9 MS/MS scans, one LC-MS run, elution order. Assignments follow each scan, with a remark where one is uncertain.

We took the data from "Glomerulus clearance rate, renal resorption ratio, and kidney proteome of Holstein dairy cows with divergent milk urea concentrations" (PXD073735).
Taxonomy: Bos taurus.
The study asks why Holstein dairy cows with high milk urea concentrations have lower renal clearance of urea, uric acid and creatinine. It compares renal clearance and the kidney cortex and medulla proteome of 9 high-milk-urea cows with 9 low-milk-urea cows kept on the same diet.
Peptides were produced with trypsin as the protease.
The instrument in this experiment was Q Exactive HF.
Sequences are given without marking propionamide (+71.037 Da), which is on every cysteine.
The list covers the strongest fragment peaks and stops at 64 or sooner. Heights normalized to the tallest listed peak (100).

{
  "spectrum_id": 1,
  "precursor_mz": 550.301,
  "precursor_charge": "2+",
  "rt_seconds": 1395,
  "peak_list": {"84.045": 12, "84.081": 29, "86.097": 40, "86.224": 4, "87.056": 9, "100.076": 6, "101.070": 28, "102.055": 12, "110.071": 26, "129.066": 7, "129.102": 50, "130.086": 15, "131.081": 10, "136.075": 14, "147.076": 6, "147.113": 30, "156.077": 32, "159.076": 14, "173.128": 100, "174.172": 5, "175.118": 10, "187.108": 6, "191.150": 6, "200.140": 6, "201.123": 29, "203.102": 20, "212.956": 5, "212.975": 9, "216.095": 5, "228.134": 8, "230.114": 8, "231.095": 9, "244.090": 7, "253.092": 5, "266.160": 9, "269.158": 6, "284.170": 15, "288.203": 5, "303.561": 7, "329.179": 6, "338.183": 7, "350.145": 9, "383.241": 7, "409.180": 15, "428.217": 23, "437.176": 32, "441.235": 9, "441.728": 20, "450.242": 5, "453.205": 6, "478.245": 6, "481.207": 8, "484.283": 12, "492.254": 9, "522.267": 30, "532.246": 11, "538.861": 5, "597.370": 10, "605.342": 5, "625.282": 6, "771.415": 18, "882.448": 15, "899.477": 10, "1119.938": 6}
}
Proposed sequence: SIQCLTVHK
ID confidence: secure, 99%
Close rivals: none
Ion assignments: a_2 173.128, y_1-H2O 129.102, imm L/I 86.097, y_1 147.113, imm K-NH3 84.081, b_2 201.123, imm Q 101.070, imm H 110.071, y_7-NH3^2 441.728, y_6 771.415, y_1-NH3 130.086, y_7-NH3 882.448, y_2 284.170, y_4 484.283, imm Q-NH3 84.045, y_5 597.370, y_7 899.477, y_7-H2O^2 441.235, y_2-H2O 266.160, y_3 383.241, int. TVH 338.183, b_3 329.179, y_7^2 450.242

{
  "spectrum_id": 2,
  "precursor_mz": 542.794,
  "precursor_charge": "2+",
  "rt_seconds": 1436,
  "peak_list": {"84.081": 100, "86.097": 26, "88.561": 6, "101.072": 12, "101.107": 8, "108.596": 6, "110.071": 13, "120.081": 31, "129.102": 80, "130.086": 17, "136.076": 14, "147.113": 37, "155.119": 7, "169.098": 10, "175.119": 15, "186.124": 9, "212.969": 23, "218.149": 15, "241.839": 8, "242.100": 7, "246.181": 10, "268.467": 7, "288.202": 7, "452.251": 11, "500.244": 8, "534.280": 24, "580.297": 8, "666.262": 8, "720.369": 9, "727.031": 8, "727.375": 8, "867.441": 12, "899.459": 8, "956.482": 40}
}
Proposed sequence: KGATFQSFAK
ID confidence: secure, 99%
Close rivals: none
Ion assignments: imm K-NH3 84.081, y_1-H2O 129.102, y_9 956.482, y_1 147.113, imm F 120.081, precursor-NH3^2 534.280, y_1-NH3 130.086, y_2 218.149, imm Q 101.072, b_8 867.441, y_4 452.251, b_2-NH3 169.098, b_7 720.369, b_2 186.124, a_1 101.107, y_8 899.459, y_6 727.375

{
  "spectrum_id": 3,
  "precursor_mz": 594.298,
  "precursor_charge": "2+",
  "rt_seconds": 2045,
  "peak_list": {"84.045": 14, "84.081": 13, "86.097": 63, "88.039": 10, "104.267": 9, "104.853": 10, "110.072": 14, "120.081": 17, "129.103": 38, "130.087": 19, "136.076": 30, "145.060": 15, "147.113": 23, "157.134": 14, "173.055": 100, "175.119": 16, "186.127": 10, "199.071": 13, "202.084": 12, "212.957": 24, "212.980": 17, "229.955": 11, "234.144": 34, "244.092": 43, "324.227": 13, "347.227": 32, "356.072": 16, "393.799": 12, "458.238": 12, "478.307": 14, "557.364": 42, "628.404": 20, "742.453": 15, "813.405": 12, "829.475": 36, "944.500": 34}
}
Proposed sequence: DGADSNAPILSK
ID confidence: secure, 99%
Close rivals: none
Ion assignments: b_2 173.055, imm L/I 86.097, b_3 244.092, y_5 557.364, y_1-H2O 129.103, y_8 829.475, y_9 944.500, y_2 234.144, y_3 347.227, y_1 147.113, y_6 628.404, y_1-NH3 130.087, y_7 742.453, a_2 145.060, imm K-NH3 84.081, int. PIL 324.227, a_1 88.039

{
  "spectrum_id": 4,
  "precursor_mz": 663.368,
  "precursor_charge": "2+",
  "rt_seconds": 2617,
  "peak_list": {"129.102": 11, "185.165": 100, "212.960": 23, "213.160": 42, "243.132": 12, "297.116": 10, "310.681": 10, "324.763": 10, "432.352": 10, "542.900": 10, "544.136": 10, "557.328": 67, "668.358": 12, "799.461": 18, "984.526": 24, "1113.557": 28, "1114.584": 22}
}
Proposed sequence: VIEGQLEPALEK
ID confidence: probable, 90%
Close rivals: none
Ion assignments: a_2 185.165, y_5 557.328, b_2 213.160, y_10 1113.557, y_9 984.526, y_7 799.461, y_6-H2O 668.358, int. IE 243.132, y_1-H2O 129.102

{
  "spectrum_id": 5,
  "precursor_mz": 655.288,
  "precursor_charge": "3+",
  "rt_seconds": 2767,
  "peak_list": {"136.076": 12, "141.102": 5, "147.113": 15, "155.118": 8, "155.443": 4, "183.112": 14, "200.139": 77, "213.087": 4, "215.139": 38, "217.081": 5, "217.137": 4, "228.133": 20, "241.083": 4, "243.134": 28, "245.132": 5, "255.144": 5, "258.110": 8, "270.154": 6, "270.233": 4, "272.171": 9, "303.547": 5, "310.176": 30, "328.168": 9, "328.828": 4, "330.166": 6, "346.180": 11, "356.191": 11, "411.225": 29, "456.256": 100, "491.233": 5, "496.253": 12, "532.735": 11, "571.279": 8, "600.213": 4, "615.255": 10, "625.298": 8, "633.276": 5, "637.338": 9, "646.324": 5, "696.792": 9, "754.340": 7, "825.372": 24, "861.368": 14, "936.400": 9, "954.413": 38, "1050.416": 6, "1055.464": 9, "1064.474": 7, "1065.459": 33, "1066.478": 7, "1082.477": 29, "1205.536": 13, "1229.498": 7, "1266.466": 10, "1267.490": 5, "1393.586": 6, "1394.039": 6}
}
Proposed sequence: LETDLYCTHMDDPSPR
ID confidence: secure, 99%
Close rivals: none
Ion assignments: y_4 456.256, y_8 954.413, a_2 215.139, b_2 243.134, y_14^2 861.368, imm Y 136.076, y_10^2 615.255, y_2 272.171, y_11^2 696.792, y_9 1055.464, y_8-H2O 936.400, y_5 571.279, y_10 1229.498, b_11 1393.586, int. TDL 330.166, y_2-NH3 255.144
Likely interfering peptide: NLQEAEEWYK (2+, m/z 655.30): y_1 147.113, b_2 228.133, y_2 310.176, b_3 356.191, y_3 496.253, y_4 625.298, y_5 754.340, y_6 825.372, y_8 1082.477

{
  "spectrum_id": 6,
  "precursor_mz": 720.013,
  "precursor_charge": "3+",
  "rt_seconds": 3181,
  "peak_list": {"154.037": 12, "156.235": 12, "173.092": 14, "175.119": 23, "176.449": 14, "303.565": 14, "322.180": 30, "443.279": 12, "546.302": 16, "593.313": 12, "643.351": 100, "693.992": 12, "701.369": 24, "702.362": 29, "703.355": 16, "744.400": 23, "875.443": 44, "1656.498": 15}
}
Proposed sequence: ATSEIYQNQTFMTPGSNLR
ID confidence: probable, 90%
Close rivals: none
Ion assignments: y_6 643.351, y_8 875.443, y_6^2 322.180, y_1 175.119, y_7 744.400, y_5 546.302, b_2 173.092

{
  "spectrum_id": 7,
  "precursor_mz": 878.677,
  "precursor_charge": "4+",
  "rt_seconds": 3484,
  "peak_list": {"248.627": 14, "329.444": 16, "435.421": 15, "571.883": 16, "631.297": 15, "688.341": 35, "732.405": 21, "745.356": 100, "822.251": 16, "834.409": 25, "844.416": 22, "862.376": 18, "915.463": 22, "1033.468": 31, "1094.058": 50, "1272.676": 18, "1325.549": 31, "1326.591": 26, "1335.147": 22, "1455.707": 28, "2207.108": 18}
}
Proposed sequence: KCFSIDNPGYEPEVVAVHPGGETVAVGGADGNVR
ID confidence: uncertain, 60%
Close rivals: none
Ion assignments: y_8 745.356, y_23^2 1094.058, y_7 688.341, b_9 1033.468, y_16 1455.707, y_10 915.463, y_9 844.416, b_7-NH3 862.376

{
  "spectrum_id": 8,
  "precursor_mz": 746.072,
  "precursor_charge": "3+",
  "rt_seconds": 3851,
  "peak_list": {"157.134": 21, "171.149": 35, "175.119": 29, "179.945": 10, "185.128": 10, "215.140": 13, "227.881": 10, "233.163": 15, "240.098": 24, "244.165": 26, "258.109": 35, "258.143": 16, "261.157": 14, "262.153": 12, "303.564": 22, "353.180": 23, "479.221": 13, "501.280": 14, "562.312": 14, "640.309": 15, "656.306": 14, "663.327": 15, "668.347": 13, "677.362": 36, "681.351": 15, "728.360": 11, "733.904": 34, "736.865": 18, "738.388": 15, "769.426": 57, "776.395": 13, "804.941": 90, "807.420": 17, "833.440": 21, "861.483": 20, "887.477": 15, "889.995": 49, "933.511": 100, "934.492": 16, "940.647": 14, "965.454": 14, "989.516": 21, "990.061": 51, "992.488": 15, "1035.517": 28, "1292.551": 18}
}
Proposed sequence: EQLSGLAAISPLAQVNRPESR
ID confidence: secure, 99%
Close rivals: none
Ion assignments: y_18^2 933.511, y_15^2 804.941, y_14^2 769.426, y_19^2 990.061, y_17^2 889.995, y_12^2 677.362, b_2 258.109, y_13^2 733.904, y_1 175.119, b_2-H2O 240.098, b_3-H2O 353.180, int. LA-CO 157.134, y_16^2 861.483, int. LSG 258.143, b_7-H2O 681.351, y_2 262.153, int. LA 185.128

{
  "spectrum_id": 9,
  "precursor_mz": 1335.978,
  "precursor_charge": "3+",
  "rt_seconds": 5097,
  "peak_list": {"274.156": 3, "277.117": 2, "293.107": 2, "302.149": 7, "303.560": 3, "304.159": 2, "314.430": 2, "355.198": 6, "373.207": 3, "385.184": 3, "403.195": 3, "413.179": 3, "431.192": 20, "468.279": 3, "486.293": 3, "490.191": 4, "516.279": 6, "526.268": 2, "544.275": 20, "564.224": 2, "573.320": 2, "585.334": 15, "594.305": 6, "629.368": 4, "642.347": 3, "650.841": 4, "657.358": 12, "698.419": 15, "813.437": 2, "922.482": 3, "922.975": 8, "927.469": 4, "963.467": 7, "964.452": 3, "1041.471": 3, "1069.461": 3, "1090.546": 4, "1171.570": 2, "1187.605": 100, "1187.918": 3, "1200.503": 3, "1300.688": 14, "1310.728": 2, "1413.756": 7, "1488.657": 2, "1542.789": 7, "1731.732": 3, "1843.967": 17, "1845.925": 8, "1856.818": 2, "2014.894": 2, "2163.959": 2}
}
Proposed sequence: TLSAISSSTDPTSYDGFGPFMPGFEIIPYNDLPALER
ID confidence: probable, 90%
Close rivals: none
Ion assignments: y_10 1187.605, int. PGFE 431.192, int. PGFEI 544.275, y_16 1843.967, y_6 698.419, y_5 585.334, y_11 1300.688, int. PGFEII 657.358, int. FGP 302.149, y_12 1413.756, y_13 1542.789, b_10 963.467, y_10^2 594.305, b_4-H2O 355.198, y_11^2 650.841, y_9 1090.546, int. PYND 490.191, b_5-H2O 468.279, b_4 373.207, y_16^2 922.482, b_7-H2O 642.347, b_5 486.293, b_6 573.320, int. FE 277.117, y_2 304.159, y_7 813.437